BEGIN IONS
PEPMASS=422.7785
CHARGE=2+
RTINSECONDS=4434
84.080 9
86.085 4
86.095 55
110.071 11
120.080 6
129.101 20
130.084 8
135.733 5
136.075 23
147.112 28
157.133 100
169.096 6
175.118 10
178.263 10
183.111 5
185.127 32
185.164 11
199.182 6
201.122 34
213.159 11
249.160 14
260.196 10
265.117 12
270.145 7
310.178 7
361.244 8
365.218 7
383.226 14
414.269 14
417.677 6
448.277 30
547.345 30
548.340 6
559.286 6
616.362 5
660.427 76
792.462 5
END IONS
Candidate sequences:
- AILVSTLK | 99%
Molecular formula: C39H73N9O11
Monoisotopic mass: 843.5430 Da
Matched intensity: 68%
Bond coverage: 6 of 7
Neutral mass: 843.542 Da
Residues the ladder does not order: A1-I2
What each peak is:
K-NH3 immonium: 84.080
L/I immonium: 86.095
y1-H2O: 129.101
y1-NH3: 130.084
y1: 147.112
a2: 157.133
b2: 185.127
internal LV-CO: 185.164
internal LV: 213.159
y2: 260.196
y3: 361.244
parent-NH3++: 414.269
y4: 448.277
y5: 547.345
y6: 660.427

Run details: Experimental condition: organism: Saccharomyces cerevisiae. Digestion protease: trypsin. Note that fragmentation was by HCD.